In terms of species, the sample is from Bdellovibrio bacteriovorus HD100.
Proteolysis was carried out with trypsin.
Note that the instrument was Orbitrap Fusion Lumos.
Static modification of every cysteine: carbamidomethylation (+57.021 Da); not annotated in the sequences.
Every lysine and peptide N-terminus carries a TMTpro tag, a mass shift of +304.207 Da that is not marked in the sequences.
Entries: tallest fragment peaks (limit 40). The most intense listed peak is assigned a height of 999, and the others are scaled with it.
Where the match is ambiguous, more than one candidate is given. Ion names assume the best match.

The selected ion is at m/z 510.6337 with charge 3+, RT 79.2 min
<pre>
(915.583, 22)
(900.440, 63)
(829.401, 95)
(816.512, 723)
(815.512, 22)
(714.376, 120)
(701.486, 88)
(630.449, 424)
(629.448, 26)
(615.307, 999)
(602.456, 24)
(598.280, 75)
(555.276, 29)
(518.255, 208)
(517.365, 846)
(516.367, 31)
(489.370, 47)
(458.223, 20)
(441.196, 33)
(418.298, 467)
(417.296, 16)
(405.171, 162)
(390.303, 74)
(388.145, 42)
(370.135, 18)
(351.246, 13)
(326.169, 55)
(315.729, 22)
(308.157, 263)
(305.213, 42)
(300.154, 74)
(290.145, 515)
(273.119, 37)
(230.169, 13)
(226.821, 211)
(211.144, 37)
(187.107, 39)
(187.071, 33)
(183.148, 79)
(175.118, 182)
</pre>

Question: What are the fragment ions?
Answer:
  175.12 y1
  290.15 y2
  405.17 y3
  518.26 y4
  615.31 y5
  308.16 y5²⁺
  714.38 y6
  829.40 y7
  900.44 y8
  418.30 b1
  517.37 b2
  630.45 b3
  701.49 b4
  816.51 b5
  915.58 b6
  273.12 y2-NH3
  388.15 y3-NH3
  598.28 y5-NH3
  390.30 a1
  489.37 a2
  602.46 a3
  183.15 PL-CO internal
  187.07 AD internal
  211.14 PL internal
  300.15 LAD internal
  326.17 PLD internal
  441.20 PLDD internal
  305.21 tag ion

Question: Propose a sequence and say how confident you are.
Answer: LVLADVPLDDR (almost certain)

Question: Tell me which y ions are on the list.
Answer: y1, y2, y3, y4, y5, y6, y7 and y8.